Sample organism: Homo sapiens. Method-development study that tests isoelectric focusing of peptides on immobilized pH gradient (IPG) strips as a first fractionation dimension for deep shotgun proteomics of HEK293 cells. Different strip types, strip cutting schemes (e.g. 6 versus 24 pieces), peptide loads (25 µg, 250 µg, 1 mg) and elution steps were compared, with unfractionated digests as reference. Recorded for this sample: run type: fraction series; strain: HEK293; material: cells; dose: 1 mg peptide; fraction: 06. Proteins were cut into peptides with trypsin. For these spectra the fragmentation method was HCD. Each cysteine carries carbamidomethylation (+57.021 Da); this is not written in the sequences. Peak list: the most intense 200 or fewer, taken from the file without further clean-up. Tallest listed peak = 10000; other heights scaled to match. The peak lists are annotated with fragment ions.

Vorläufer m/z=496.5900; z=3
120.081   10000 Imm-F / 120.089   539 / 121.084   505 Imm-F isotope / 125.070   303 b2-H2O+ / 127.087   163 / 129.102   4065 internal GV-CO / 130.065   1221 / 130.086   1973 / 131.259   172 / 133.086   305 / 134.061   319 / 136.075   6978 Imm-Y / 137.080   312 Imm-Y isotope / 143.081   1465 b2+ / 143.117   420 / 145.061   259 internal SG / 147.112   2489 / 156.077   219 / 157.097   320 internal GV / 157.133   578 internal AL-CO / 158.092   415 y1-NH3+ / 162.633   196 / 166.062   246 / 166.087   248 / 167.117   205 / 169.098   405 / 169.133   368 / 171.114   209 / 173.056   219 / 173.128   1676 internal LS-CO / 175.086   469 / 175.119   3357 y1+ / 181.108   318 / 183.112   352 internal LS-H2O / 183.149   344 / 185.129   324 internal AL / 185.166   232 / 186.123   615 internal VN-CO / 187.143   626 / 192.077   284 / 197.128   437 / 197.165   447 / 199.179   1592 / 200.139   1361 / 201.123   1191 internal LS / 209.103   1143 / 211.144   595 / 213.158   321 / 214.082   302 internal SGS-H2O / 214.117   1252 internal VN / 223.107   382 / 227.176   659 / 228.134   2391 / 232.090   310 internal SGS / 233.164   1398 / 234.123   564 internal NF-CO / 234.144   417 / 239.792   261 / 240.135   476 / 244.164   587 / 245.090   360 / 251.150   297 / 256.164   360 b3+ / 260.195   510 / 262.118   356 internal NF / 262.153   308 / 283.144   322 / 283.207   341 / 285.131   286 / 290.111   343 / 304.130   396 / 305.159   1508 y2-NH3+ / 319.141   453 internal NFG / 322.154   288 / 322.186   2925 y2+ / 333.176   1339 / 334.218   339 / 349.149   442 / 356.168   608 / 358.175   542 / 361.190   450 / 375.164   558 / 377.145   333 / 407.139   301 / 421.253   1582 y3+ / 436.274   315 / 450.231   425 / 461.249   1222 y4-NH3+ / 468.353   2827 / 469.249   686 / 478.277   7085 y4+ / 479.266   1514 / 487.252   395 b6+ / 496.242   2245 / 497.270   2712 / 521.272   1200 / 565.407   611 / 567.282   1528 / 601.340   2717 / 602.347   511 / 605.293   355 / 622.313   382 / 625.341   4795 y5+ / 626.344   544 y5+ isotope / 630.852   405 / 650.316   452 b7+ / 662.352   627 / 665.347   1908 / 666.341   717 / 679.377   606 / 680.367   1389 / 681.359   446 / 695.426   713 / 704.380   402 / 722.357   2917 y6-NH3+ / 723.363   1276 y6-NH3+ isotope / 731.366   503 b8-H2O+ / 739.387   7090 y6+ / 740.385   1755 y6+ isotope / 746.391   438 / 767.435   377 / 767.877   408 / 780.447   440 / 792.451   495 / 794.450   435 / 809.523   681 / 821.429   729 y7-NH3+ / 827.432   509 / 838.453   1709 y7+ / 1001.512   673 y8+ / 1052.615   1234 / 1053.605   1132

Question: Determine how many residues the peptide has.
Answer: It has 14 residues.

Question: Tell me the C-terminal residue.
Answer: Arginine, i.e. R.

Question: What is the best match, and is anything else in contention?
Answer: AALSGSYVNFGVFR [0.99]